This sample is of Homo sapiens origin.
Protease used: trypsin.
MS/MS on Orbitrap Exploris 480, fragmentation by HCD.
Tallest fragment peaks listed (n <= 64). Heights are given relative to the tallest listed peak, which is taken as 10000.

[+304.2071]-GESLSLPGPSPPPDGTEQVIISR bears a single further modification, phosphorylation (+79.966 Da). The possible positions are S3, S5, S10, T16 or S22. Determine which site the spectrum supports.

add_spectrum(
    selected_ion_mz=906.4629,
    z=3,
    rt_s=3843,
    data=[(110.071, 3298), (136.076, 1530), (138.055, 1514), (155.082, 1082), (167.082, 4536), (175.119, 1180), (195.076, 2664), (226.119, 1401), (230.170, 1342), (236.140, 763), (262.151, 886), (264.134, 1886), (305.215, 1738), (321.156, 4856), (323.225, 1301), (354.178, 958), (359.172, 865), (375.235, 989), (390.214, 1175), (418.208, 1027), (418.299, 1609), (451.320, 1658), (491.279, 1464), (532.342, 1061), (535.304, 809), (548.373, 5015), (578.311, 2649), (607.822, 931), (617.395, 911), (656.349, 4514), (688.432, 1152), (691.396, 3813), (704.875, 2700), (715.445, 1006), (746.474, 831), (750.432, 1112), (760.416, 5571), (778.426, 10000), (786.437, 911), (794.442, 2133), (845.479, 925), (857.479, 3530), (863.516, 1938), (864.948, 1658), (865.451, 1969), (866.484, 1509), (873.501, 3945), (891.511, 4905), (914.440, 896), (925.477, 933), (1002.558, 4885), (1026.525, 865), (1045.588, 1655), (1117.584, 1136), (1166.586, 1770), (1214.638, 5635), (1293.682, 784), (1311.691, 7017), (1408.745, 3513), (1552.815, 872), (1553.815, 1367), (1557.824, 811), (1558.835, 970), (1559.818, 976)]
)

Take b5 at 778.426, b6 at 891.511 and b8 at 1045.588: this evidence fits S10 and not S5. Take y9 at 1002.558, y11 at 1214.638 and y12 at 1311.691: this evidence fits S10 and not T16. For b4 at 691.396, b5 at 778.426 and b6 at 891.511, S10 gives a match and placement on S3 gives none. The residue carrying it is S10: [+304.2071]-GESLSLPGPS[+79.9663]PPPDGTEQVIISR.

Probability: 0.99
Annotation:
int(PG) 155.082
y1 175.119
y2 262.151
whole tag 305.215
y3 375.235
b2 491.279
b3 578.311
y11(2+) 607.822
y12(2+) 656.349
b4 691.396
y13(2+) 704.875
y6 715.445
a5 750.432
b5-H2O 760.416
b5 778.426
a6 863.516
y17-H3PO4(2+) 864.948
y17-H3PO4(2+) 13C 865.451
b6-H2O 873.501
b6 891.511
y9 1002.558
b8 1045.588
y10 1117.584
y11 1214.638
y12-H2O 1293.682
y12 1311.691
y13 1408.745